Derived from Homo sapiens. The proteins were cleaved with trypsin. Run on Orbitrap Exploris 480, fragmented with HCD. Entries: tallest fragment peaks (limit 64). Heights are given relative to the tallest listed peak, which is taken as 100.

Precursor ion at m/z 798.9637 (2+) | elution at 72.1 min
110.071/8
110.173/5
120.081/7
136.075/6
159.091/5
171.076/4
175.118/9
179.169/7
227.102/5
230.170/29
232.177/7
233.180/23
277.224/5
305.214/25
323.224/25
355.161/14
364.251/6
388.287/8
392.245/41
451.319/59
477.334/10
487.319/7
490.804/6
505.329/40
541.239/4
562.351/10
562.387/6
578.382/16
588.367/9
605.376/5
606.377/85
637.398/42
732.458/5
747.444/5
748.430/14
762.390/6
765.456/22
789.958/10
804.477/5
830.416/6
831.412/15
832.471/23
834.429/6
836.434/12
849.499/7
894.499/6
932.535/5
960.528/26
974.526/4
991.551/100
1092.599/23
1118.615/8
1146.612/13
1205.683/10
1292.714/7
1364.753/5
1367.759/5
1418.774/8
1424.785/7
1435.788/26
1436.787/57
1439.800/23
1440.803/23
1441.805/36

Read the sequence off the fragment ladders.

From precursor m/z 798.9637 and charge 2+, the neutral mass comes to 1595.913 Da.

y series | from C-terminus | start H2O + H+ (19.018):
y1 451.319: +432.301 = K(+304.21)
y2 637.398: +186.079 = W
y3 765.456: +128.058 = Q
y4 894.499: +129.043 = E
y5 991.551: +97.052 = P
y6 1092.599: +101.048 = T
y7 1205.683: +113.084 = L/I
Intact peptide (MH+) less the final y ion: 391.24 = S with the terminal +304.21

b series (read from the N-terminus; start 1.007, a proton):
b1 392.245: +391.238 = S with the terminal +304.21
b2 505.329: +113.084 = L/I
b3 606.377: +101.048 = T
b5 832.471: +226.094 = a gap (could be E + P, in either order)
b6 960.528: +128.057 = Q
b7 1146.612: +186.084 = W
Whole peptide (MH+, less water) minus the last b ion: 432.30 = K(+304.21)

The assignment is (tmtpro)-SLTPEQWK(tmtpro), and calculation gives its mass as 1595.917 Da. Caveat: nothing in these steps tells L from I.

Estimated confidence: 99%
Explained peaks: y1 = 451.319; y2 = 637.398; y3 = 765.456; y4 = 894.499; y5 = 991.551; y6 = 1092.599; y7 = 1205.683; b1 = 392.245; b2 = 505.329; b3 = 606.377; b5 = 832.471; b6 = 960.528; b7 = 1146.612; y3-18 = 747.444; y3-17 = 748.430; y5-17 = 974.526; b2-18 = 487.319; b3-18 = 588.367; a1 = 364.251; a2 = 477.334; a3 = 578.382; a5 = 804.477; a6 = 932.535; a7 = 1118.615; p-18^2+ = 789.958; int. PE = 227.102; int. PEQ = 355.161; int. PEQW = 541.239; immonium W = 159.091; whole tag = 305.214